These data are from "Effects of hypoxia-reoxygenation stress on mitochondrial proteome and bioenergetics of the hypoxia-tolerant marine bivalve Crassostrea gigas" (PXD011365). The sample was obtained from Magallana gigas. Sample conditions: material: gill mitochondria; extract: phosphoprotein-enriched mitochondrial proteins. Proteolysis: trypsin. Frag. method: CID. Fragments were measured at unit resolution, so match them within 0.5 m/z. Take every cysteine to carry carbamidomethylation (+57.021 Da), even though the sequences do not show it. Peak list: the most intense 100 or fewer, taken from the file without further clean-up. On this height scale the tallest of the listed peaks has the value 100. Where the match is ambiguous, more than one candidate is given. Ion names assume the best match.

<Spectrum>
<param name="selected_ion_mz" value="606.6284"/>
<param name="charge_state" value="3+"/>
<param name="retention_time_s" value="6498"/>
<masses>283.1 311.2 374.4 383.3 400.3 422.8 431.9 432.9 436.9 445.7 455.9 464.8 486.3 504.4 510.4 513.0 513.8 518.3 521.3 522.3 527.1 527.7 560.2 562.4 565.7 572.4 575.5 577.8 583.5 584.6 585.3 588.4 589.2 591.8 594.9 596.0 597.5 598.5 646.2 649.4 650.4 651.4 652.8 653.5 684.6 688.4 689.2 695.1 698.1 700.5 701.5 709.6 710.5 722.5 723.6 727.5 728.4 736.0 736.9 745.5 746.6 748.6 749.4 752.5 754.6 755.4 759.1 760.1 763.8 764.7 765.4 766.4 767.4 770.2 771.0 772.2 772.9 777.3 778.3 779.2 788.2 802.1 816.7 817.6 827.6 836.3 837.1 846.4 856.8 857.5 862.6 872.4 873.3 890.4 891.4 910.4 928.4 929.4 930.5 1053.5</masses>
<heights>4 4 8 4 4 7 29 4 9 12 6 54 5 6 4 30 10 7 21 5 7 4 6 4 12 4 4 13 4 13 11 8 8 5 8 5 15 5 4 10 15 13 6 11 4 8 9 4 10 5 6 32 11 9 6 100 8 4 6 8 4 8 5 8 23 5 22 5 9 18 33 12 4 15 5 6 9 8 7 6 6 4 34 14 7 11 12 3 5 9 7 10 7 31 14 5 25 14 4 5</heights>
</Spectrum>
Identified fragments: 521.3 = y4, 650.4 = y5, 765.4 = y6, 928.4 = y7, 464.8 = y7++, 698.1 = y11++, 754.6 = y12++, 311.2 = b2, 777.3 = b6, 890.4 = b7, 445.7 = b7++, 1053.5 = b8, 584.6 = b9++, 649.4 = b10++, 745.5 = y12-H2O++, 872.4 = b7-H2O, 436.9 = b7-H2O++, 283.1 = a2, 836.3 = b13++ or y13++, 522.3 = y4 13C, 766.4 = y6 13C, 891.4 = b7 13C, 929.4 = y7 13C
Rank 1: FYIHESIYDEFVQK
How sure: 99%
Mods: none
Calculated mass: 1816.8672 Da
Intensity explained: 32%
Bond coverage: 7 of 13
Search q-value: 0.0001
Residues whose order the peaks leave open: F1-Y2, H4-S6, F11-K14